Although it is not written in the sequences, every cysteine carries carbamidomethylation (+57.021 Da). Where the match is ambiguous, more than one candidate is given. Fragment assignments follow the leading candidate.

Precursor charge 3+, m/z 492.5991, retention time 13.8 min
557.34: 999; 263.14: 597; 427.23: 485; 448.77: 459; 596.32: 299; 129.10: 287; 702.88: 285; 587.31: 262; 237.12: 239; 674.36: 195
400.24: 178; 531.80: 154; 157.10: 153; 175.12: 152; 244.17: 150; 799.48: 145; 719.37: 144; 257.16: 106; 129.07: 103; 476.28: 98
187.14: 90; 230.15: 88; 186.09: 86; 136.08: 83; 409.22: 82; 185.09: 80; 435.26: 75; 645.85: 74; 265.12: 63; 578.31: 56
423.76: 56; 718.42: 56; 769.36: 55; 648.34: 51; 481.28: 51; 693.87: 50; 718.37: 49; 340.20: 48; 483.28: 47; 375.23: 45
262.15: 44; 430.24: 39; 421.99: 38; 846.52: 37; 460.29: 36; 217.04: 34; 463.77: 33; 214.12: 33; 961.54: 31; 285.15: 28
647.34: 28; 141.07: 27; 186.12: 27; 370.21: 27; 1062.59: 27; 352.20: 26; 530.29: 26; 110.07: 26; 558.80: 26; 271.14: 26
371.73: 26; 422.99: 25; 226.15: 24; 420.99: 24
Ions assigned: 129.07 -> b_2, 175.12 -> y_1, 186.09 -> b_3, 214.12 -> internal-GGV, 257.16 -> a_4, 262.15 -> y_2, 285.15 -> b_4, 375.23 -> y_3, 423.76 -> y_6²⁺, 476.28 -> y_4, 481.28 -> y_7²⁺, 531.80 -> y_8²⁺, 587.31 -> y_9-H2O²⁺, 596.32 -> y_9²⁺, 645.85 -> y_10²⁺, 674.36 -> y_11²⁺, 693.87 -> y_12-H2O²⁺, 702.88 -> y_12²⁺, 718.42 -> y_5, 846.52 -> y_6, 961.54 -> y_7, 1062.59 -> y_8
Assignment: AGGVETDKK(gg)TLSR [0.95]
Theoretical neutral mass: 1474.7740 Da | Error: +1.0 ppm | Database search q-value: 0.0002 | Protein: Histone H2A (A0A0F7SUV9) | Location: 18-30 | Species: Phaffia rhodozyma | Residues whose order the peaks leave open: none

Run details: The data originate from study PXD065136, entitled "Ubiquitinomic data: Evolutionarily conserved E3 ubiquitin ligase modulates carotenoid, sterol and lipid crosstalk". In terms of species, the sample is from Phaffia rhodozyma. Sample conditions: strain: CBS 6938; genotype: wild type; material: cells; time: 12 h culture; extract: K-ε-GG ubiquitin remnant peptide enrichment. Proteolysis was carried out with trypsin. Fragmentation was carried out by HCD, with Q Exactive HF-X as the instrument.